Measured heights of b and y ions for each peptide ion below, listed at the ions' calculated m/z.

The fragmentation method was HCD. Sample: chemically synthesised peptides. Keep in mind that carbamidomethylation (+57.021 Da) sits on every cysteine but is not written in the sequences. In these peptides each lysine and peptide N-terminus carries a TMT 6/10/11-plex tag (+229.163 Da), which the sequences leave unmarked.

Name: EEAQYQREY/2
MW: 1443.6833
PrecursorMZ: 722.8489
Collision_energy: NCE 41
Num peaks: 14
182.08 120 y1
359.21 240 b1
467.22 80 y3
488.26 450 b2
559.29 609 b3
567.79 90 b7++
595.28 70 y4
687.35 999 b4
758.35 70 y5
850.41 270 b5
886.41 70 y6
957.44 200 y7
978.47 200 b6
1086.49 190 y8

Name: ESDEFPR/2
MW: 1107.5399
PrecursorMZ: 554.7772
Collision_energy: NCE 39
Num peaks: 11
175.12 310 y1
272.17 240 y2
359.21 180 b1
419.24 430 y3
446.24 60 b2
548.28 799 y4
561.27 999 b3
663.31 60 y5
690.31 709 b4
750.34 150 y6
837.38 320 b5

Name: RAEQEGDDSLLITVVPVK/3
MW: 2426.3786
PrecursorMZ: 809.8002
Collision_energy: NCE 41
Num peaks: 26
286.70 70 y3++
293.68 10 b3++
376.28 639 y1
386.27 40 b1
422.23 30 b5++
450.74 10 b6++
475.34 160 y2
508.25 210 b7++
565.77 539 b8++
572.40 999 y3
586.35 40 b3
609.28 480 b9++
665.83 370 b10++
671.47 210 y4
714.41 20 b4
722.37 150 b11++
770.53 30 y5
778.91 20 b12++
843.45 20 b5
871.58 40 y6
900.47 20 b6
1015.50 50 b7
1130.53 100 b8
1217.56 70 b9
1330.64 50 b10
1443.73 20 b11

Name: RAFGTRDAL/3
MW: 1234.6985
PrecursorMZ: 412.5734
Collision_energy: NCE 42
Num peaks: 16
132.10 708 y1
193.64 999 b1++
203.14 127 y2
229.16 127 b2++
302.69 127 b3++
331.20 345 b4++
381.73 400 b5++
386.27 73 b1
459.78 91 b6++
474.27 182 y4
575.31 182 y5
632.34 818 y6
661.40 54 b4
762.45 127 b5
779.40 200 y7
850.44 200 y8

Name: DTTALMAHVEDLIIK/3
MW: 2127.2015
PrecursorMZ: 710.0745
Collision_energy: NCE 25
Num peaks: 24
376.28 430 y1
489.36 829 y2
535.78 909 b8++
585.31 829 b9++
598.37 230 y8++
602.44 500 y3
618.33 30 b4
633.88 60 y9++
649.83 509 b10++
707.35 869 b11++
715.53 280 y4
731.41 110 b5
763.89 999 b12++
820.43 799 b13++
830.55 270 y5
862.45 120 b6
876.97 250 b14++
892.51 20 y14++
933.49 340 b7
959.60 629 y6
1058.67 280 y7
1070.55 20 b8
1195.72 40 y8
1266.76 20 y9

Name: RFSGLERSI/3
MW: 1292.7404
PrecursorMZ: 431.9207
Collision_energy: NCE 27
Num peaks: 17
132.10 218 y1
193.64 322 b1++
219.13 299 y2
267.17 184 b2++
309.18 161 y5++
310.69 172 b3++
337.70 46 y6++
339.20 172 b4++
375.24 333 y3
395.74 253 b5++
460.26 838 b6++
504.28 999 y4
538.31 46 b7++
617.36 299 y5
674.38 436 y6
761.42 172 y7
908.48 69 y8

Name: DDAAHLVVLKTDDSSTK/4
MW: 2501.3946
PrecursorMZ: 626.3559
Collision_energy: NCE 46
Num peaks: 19
345.20 60 b1
370.18 420 b5++
376.28 100 y1
426.72 70 b6++
460.22 380 b2
476.26 20 b7++
477.32 50 y2
531.26 450 b3
564.36 30 y3
602.30 999 b4
651.39 110 y4
670.38 30 y8++
726.92 30 y9++
739.36 80 b5
766.41 50 y5
776.45 40 y10++
825.99 20 y11++
881.44 20 y6
982.49 30 y7

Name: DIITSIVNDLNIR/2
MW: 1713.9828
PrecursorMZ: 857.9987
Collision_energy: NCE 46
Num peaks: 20
175.12 310 y1
288.20 70 y2
345.20 999 b1
402.25 40 y3
458.28 370 b2
515.33 380 y4
571.37 180 b3
630.36 30 y5
672.41 110 b4
744.40 20 y6
759.45 180 b5
843.47 20 y7
872.53 50 b6
956.55 10 y8
971.60 20 b7
1043.58 20 y9
1144.63 30 y10
1200.67 10 b9
1257.72 20 y11
1370.80 20 y12

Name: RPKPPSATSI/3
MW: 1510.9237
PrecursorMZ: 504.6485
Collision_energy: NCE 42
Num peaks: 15
132.10 839 y1
193.64 150 b1++
219.13 949 y2
320.18 50 y3
386.27 589 b1
420.79 320 b3++
469.32 140 b4++
483.32 130 b2
517.85 70 b5++
561.36 999 b6++
596.88 779 b7++
647.41 350 b8++
672.36 180 y7
690.92 100 b9++
1126.67 30 y9

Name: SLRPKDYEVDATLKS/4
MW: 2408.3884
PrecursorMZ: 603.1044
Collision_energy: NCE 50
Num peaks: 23
106.05 50 y1
293.70 120 b3++
317.20 360 b1
347.57 40 b5+++
385.91 879 b6+++
430.29 260 b2
440.27 40 b7+++
463.31 999 y2
483.28 160 b8+++
516.30 40 b9+++
520.85 50 b5++
554.65 440 b10+++
576.39 370 y3
578.37 509 b6++
586.39 110 b3
659.90 40 b7++
677.44 190 y4
683.44 60 b4
724.42 240 b8++
748.48 90 y5
773.95 40 b9++
831.47 340 b10++
863.50 60 y6

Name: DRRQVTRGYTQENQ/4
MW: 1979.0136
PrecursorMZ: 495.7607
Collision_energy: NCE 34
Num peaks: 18
147.08 659 y1
219.80 10 b3+++
251.15 20 b2++
261.12 100 y2
329.20 110 b3++
345.20 999 b1
381.23 20 b7+++
393.23 20 b4++
400.24 40 b8+++
454.59 90 b9+++
488.27 430 b10+++
501.30 80 b2
530.96 849 b11+++
573.97 829 b12+++
611.99 799 b13+++
731.91 20 b10++
795.94 20 b11++
860.46 10 b12++